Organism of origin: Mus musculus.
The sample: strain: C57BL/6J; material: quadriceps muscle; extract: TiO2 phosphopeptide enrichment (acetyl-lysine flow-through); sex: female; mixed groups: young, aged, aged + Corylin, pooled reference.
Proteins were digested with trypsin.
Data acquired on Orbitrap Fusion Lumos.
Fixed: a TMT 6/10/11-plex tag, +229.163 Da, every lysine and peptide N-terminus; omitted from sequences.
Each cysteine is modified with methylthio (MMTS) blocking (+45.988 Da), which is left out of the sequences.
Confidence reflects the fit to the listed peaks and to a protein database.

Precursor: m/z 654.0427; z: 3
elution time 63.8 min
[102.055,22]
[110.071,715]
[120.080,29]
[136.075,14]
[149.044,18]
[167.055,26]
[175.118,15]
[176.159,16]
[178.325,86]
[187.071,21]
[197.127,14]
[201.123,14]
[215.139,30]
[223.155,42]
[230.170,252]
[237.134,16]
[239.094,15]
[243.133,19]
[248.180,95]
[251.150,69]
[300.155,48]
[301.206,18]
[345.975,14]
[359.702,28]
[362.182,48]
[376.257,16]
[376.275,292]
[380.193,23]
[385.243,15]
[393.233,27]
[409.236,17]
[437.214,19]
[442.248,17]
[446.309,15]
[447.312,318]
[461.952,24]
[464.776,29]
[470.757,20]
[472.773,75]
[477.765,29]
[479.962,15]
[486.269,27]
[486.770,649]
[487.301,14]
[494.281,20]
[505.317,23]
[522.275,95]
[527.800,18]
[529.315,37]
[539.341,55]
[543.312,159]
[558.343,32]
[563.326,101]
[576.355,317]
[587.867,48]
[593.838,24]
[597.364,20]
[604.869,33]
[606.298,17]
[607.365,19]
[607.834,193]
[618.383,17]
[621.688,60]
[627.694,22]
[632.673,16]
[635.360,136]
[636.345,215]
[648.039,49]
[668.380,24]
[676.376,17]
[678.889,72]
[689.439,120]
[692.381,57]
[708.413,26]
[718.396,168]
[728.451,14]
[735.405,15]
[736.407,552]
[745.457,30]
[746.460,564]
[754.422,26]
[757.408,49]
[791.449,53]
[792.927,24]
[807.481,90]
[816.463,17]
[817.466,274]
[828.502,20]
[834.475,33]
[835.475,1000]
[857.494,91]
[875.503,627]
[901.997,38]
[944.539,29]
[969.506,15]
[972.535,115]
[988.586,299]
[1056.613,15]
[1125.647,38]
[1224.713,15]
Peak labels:
  376.275 y1+
  447.312 y2+
  576.355 y3+
  689.439 y4+
  746.460 y5+
  875.503 y6+
  988.586 y7+
  1125.647 y8+
  563.326 y8++
  1224.713 y9+
  393.233 b1+
  522.275 b2+
  635.360 b3+
  736.407 b4+
  835.475 b5+
  972.535 b6+
  486.770 b6++
  543.312 b7++
  607.834 b8++
  636.345 b9++
  757.408 b11++
  792.927 b12++
  558.343 y3-H2O+
  728.451 y5-H2O+
  857.494 y6-H2O+
  718.396 b4-H2O+
  817.466 b5-H2O+
  477.765 b6-H2O++
  494.281 a2+
  607.365 a3+
  708.413 a4+
  807.481 a5+
  944.539 a6+
  648.039 precursor-H2O+++
  187.071 internal EG
  197.127 internal LT-H2O
  201.123 internal TV
  215.139 internal LT
  223.155 internal HL-CO
  237.134 internal VH
  243.133 internal EL
  251.150 internal HL
  300.155 internal LEG
  362.182 internal HLE-H2O
  380.193 internal HLE
  437.214 internal HLEG
  102.055 E immonium
  110.071 H immonium
  136.075 Y immonium
  230.170 whole tag
Best candidate: YELTVHLEGLEAK, 99%
Formula: C84[13C]8H148N18[15N]2O26
Calculated monoisotopic mass: 1959.1083 Da
Precursor error: -1.0 ppm
Explained intensity: 85%
Cleavages seen: 12 of 12
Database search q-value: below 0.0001
Source protein: Myosin-binding protein H (Mybph, P70402)
Position in protein: 250-262
Residues the ladder does not order: none